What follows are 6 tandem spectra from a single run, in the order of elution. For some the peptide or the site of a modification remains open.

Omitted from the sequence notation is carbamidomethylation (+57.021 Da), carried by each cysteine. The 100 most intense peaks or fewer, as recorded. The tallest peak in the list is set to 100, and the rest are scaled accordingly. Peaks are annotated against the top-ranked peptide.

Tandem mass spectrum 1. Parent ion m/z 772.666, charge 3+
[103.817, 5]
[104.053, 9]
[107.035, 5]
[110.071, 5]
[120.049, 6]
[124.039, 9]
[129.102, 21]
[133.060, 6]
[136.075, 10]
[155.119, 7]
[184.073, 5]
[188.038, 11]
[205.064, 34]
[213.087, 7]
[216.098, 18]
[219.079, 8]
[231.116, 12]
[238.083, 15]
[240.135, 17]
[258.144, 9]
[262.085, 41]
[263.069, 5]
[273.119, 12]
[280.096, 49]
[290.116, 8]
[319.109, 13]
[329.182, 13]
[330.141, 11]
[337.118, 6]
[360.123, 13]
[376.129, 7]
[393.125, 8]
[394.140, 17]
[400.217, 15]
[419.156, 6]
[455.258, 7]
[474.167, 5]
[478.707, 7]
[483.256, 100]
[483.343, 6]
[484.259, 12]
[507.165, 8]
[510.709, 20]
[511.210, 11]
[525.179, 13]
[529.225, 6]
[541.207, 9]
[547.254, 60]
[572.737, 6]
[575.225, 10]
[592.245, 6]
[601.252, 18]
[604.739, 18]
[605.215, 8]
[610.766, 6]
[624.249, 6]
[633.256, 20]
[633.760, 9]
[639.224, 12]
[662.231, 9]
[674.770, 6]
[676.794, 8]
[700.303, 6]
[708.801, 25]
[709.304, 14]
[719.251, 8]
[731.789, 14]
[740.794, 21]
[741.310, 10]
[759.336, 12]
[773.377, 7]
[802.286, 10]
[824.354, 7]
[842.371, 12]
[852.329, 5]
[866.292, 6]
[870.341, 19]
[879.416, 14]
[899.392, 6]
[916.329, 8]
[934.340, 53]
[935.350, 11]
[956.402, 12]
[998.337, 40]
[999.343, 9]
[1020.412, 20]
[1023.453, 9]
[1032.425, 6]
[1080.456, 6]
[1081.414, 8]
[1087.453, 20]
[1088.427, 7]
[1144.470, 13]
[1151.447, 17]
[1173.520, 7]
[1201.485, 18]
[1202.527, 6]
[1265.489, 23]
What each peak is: none made
Plausible peptides: not identified

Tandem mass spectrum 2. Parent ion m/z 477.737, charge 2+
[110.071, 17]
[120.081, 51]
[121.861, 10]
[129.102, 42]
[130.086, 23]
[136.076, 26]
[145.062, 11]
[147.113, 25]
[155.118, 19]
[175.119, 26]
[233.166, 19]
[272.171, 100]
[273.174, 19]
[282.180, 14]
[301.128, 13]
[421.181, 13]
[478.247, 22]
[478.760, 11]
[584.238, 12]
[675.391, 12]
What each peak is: none made
Plausible peptides: no peptide assigned

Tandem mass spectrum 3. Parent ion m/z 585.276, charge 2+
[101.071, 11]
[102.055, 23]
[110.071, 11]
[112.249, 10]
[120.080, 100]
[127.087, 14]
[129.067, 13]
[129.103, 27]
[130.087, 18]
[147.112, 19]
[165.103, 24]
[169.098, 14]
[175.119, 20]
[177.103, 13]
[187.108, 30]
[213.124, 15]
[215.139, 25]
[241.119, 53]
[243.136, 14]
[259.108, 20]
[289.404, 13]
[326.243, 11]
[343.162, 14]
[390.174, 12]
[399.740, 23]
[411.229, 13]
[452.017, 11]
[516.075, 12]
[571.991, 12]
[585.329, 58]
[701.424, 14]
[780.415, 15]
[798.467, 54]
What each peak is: none made
Plausible peptides: no peptide assigned

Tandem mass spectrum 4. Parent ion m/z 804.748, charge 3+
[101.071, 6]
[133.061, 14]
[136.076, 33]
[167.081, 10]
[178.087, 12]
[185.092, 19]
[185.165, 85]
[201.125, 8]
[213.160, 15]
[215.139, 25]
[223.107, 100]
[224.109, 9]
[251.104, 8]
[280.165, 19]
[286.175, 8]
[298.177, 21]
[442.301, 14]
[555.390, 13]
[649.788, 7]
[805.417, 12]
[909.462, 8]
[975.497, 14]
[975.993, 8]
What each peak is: none made
Plausible peptides: unidentified

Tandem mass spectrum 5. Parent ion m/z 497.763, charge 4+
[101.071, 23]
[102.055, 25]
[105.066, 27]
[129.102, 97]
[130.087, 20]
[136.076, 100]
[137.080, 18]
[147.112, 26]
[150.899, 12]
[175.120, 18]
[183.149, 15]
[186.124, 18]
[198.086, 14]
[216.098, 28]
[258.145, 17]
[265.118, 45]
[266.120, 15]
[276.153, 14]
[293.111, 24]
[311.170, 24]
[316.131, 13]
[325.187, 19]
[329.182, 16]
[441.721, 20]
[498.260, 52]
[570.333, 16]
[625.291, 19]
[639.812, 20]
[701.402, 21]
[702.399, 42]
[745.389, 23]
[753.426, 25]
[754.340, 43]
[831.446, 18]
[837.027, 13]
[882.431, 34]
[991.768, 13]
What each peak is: none made
Plausible peptides: no peptide assigned

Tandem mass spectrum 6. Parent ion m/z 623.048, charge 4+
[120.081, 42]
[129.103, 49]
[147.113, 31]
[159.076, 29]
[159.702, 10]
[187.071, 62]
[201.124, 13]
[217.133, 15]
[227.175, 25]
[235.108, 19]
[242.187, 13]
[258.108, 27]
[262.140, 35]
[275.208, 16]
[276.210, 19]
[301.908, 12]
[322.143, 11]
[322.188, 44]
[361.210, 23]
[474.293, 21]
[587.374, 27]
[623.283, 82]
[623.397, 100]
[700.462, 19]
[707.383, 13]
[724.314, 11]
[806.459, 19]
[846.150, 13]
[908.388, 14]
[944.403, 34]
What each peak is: none made
Plausible peptides: unknown

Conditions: Species listed for the study: Vibrio anguillarum and Elsinorevirus NO16. Recorded for this sample: material: SDS-PAGE gel band (60 kDa) of purified phage preparation; extract: in-gel trypsin digestion. Protease used: trypsin. The mass spectrometer used was Orbitrap Exploris 240, with HCD as the fragmentation method.